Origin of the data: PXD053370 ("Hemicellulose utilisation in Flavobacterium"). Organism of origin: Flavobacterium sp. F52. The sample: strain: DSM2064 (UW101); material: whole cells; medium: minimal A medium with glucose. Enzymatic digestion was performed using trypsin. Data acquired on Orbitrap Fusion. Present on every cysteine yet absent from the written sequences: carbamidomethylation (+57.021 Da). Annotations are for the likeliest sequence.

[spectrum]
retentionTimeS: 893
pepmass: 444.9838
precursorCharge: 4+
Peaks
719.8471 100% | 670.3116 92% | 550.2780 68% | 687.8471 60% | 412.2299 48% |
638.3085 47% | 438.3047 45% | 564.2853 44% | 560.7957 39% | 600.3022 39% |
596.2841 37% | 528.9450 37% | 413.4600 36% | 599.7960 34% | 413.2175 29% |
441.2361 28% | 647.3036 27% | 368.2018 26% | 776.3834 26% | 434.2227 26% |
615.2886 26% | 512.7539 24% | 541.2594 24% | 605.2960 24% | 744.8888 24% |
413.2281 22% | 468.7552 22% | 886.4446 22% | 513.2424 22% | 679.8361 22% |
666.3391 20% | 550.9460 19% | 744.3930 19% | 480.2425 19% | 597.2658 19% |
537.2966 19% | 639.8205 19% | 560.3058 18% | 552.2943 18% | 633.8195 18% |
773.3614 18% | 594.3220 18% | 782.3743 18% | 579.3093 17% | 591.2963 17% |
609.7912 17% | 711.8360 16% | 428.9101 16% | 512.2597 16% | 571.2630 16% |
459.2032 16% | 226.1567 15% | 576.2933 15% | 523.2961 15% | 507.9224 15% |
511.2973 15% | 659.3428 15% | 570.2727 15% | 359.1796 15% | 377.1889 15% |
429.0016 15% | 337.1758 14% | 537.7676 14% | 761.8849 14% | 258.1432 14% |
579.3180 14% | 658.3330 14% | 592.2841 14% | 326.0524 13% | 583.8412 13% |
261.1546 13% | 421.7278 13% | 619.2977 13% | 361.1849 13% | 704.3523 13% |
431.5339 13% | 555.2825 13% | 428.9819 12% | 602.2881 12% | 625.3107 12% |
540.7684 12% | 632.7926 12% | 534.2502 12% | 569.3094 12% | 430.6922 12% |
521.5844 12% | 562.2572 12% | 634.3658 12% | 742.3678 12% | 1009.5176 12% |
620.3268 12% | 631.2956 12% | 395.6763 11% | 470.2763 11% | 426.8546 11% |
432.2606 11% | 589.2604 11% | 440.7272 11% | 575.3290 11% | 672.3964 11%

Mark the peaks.
412.23  y3 +HQK
511.30  y4 +V
658.33  y5 +M(ox)
773.36  y6 +D
886.44  y7 +L
512.26  y8^2 +H
540.77  y9^2 +G
670.31  y11^2 +MQ
719.85  y12^2 +V
480.24  y12^3
776.38  y13^2 +I
550.28  y14^3 +P
226.16  b2 +KP
438.30  b4 +IV
560.31  b10^2
633.82  b11^2 +M(ox)
258.14  y2-NH3
596.28  y10-NH3^2
687.85  y12-CH4SO^2
744.39  y13-CH4SO^2
625.31  b11-NH3^2
440.73  p-NH3^4
569.31  int. PIVMQ
744.89  y13-CH4SO^2 13C

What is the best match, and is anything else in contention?
KPIVMQGHLDM(ox)VHQK, confident, 99%

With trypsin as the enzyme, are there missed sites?
None present.

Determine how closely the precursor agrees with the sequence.
That is an error of -6.4 ppm, since the calculated m/z is 444.9866.

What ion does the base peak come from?
m/z 719.8471: y12^2, the last 12 residues (VMQGHLDMVHQK), charge 2+.

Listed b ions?
b2, b4, b10 and b11.